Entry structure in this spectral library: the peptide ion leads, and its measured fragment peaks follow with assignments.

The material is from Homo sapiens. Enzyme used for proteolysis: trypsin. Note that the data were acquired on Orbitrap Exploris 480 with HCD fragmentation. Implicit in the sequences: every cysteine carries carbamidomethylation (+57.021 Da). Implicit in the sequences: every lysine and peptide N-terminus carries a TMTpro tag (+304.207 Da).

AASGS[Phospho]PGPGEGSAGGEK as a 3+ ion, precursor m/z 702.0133
155.082	20	internal-PG
196.108	10	?
230.170	13	?
284.124	31	internal-PGE
305.215	13	intact tag
341.145	21	internal-GPGE
348.257	10	a1
365.214	64	?
376.251	28	b1
379.212	9	?
398.717	15	?
407.723	29	?
410.167	7	?
447.288	35	b2
451.320	57	y1
456.249	14	?
470.762	13	?
475.754	14	?
484.759	30	?
534.320	28	b3
535.283	11	?
540.275	10	?
549.281	18	?
580.363	19	y2
591.342	12	b4
596.810	20	y10++
612.302	7	?
637.383	39	y3
660.363	83	b5-H3PO4
673.847	9	y12++
678.372	7	?
694.405	99	y4
729.422	7	?
757.417	25	b6-H3PO4
765.442	41	y5
814.437	100	b7-H3PO4
832.449	8	?
852.476	18	y6
909.495	37	y7
912.414	19	b7
Est. probability: 0.99